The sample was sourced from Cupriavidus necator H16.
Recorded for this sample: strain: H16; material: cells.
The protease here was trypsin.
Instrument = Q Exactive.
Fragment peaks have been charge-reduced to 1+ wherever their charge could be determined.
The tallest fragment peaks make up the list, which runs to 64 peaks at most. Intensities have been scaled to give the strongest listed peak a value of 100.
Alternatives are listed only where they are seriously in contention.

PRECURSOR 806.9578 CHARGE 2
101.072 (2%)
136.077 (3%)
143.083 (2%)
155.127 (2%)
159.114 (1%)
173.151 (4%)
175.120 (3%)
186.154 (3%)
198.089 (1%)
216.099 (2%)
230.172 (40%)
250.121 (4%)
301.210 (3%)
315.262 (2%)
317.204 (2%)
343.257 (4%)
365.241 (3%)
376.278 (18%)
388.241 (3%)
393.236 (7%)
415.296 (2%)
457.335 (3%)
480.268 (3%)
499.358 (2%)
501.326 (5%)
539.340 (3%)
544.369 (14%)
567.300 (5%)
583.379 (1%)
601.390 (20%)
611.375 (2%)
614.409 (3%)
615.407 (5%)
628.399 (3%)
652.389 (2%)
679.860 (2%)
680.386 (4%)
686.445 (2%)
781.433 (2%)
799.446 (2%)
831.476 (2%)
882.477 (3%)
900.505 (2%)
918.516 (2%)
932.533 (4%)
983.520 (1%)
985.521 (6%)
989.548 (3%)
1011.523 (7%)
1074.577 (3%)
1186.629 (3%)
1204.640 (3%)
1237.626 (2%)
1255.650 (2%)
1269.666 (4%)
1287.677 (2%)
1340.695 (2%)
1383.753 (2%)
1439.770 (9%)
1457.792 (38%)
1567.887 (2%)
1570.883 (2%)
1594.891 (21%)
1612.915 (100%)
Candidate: (tmt)-YSSITTEPQK(tmt) with an M+1 precursor [fairly high]
Mods: a TMT 6/10/11-plex tag on the N-terminus and a TMT 6/10/11-plex tag on K10; Explained intensity: 30%; Backbone bonds with an ion: 8 of 9; Order not fixed by the main ion series: P8-Q9
Peak identities: 376.278 -> y1; 601.390 -> y3; 831.476 -> y5; 932.533 -> y6; 393.236 -> b1; 480.268 -> b2; 567.300 -> b3; 680.386 -> b4; 781.433 -> b5; 882.477 -> b6; 1011.523 -> b7; 583.379 -> y3-H2O; 365.241 -> a1; 652.389 -> a4; 101.072 -> immonium Q; 136.077 -> immonium Y; 230.172 -> tag ion